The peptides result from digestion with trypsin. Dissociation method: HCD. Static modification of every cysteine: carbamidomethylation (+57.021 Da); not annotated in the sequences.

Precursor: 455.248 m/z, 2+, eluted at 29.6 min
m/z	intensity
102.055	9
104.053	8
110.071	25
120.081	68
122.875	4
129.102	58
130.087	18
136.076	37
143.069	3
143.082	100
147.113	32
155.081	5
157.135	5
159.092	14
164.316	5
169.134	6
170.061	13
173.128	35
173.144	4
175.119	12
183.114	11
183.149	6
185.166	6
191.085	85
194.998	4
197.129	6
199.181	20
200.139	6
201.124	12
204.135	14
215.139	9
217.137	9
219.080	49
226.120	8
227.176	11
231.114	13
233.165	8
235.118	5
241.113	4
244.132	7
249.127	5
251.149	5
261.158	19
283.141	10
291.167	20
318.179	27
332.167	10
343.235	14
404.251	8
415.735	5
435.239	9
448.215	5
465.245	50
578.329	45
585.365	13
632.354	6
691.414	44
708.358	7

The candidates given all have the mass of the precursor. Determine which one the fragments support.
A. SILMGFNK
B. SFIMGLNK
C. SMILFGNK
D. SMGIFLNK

SMILFGNK (C).

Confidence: confident
Peak assignments:
* 104.053 = imm. M
* 120.081 = imm. F
* 129.102 = y1-H2O+
* 130.087 = y1-NH3+
* 147.113 = y1+
* 191.085 = a2+
* 199.181 = internal IL-CO
* 219.080 = b2+
* 227.176 = internal IL
* 244.132 = y2-NH3+
* 261.158 = y2+
* 318.179 = y3+
* 332.167 = b3+
* 448.215 = y4-NH3+
* 465.245 = y4+
* 578.329 = y5+
* 691.414 = y6+